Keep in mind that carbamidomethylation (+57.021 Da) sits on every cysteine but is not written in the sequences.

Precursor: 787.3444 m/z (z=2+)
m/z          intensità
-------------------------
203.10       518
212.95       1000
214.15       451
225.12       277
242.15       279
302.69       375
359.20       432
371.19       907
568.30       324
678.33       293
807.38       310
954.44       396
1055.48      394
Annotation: y3+ (359.20) | y6+ (678.33) | y7+ (807.38) | y8+ (954.44) | y9+ (1055.48)
Sequence: QSTSDTFESMTPSR
Estimated confidence: probable, 90%
Molecular formula: C63H100N18O27S; Monoisotopic mass: 1572.6726 Da; Explained intensity: 31%; Bonds covered: 5 of 13; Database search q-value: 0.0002; Measured neutral mass: 1572.674 Da

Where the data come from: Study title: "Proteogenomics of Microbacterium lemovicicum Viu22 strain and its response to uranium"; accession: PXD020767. In terms of species, the sample is from Microbacterium sp. LEw-1055. Sample conditions: strain: Viu22. The sample was digested using trypsin. The measurements were made on Q Exactive HF.